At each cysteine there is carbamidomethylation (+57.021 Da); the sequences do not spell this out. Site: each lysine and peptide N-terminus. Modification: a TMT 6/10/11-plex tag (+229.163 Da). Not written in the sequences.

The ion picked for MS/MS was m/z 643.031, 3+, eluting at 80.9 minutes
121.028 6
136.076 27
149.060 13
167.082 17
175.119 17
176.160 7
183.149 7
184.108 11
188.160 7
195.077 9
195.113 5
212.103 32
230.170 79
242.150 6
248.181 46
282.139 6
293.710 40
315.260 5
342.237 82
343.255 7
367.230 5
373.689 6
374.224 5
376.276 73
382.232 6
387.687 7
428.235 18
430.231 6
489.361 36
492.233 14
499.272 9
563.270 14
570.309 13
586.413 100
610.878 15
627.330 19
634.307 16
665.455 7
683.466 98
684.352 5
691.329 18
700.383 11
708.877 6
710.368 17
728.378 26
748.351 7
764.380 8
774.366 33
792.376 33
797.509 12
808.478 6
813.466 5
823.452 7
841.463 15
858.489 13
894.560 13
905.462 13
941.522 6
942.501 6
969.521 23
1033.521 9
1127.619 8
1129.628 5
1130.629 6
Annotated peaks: y1 +K = 376.276, y2 +L = 489.361, y3 +P = 586.413, y3 2+ = 293.710, y4 +P = 683.466, y4 2+ = 342.237, y5 +N = 797.509, y6 +P = 894.560, b2 +M[Oxidation]D = 492.233, b3 +A = 563.270, b4 +A = 634.307, b5 +G = 691.329, b6 +T = 792.376, b7 +L = 905.462, b8 +Q = 1033.521, y4-H2O = 665.455, b2-CH4SO = 428.235, b3-CH4SO = 499.272, b4-CH4SO = 570.309, b5-CH4SO = 627.330, b6-CH4SO = 728.378, b6-H2O = 774.366, b7-CH4SO = 841.463, b8-CH4SO = 969.521, a6 = 764.380, int. PN-CO = 184.108, int. PP = 195.113, int. PN = 212.103, int. LQ = 242.150, whole tag = 230.170
Ranked matches:
#1 M[Oxidation]DAAGTLQPNPPLK: very high, 99%
Elemental formula: C79[13C]8H145N19[15N]2O25S
Bond coverage: 12 of 13
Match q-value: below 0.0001
Protein's organism: Mus musculus
Residues the ladder does not order: M1-D2

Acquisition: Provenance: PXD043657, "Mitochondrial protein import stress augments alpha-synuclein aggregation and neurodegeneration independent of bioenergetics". The sample analysed here came from Mus musculus. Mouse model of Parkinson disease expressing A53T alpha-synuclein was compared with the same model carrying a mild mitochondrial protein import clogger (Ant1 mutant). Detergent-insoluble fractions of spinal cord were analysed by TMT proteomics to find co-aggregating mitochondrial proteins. Sample details: material: spinal cord, Triton X-100 insoluble fraction; extract: 0.5% Triton X-100 insoluble fraction. Proteins were proteolysed with trypsin. Instrument used: Orbitrap Fusion Lumos.